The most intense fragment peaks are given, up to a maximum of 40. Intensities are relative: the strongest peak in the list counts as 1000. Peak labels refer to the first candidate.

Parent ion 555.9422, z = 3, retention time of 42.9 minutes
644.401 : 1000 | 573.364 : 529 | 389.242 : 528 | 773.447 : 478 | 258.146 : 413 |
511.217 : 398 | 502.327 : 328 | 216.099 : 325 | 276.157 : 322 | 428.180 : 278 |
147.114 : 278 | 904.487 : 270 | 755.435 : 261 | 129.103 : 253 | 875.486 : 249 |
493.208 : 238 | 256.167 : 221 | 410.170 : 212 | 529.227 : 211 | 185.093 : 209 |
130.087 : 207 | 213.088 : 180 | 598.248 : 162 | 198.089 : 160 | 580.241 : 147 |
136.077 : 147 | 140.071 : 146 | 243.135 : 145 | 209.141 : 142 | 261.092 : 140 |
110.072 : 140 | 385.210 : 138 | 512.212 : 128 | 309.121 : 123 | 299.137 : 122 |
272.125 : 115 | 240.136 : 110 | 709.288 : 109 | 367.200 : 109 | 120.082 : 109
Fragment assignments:
129.103	y1-18
130.087	y1-17
147.114	y1
198.089	internal-TN-18
213.088	b2-18
216.099	internal-TN
243.135	internal-LE
256.167	internal-AAL
258.146	y2-18
261.092	internal-MQ[Deamidated]
272.125	internal-Q[Deamidated]AA
276.157	y2
385.210	internal-Q[Deamidated]AAL
389.242	y3
428.180	b4-18
502.327	y4
529.227	b5-18
573.364	y5
644.401	y6
755.435	y7-18
773.447	y7
904.487	y8
Proposed sequence: ETNTTSQMQ[Deamidated]AALLEK (0.99)
Modifications: deamidation on Q9
Intensity explained: 69%
Bond coverage: 8 of 14
Residues whose order the peaks leave open: E1-Q7

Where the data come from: Origin (species): Homo sapiens. The protease here was trypsin. The fragments were produced by HCD.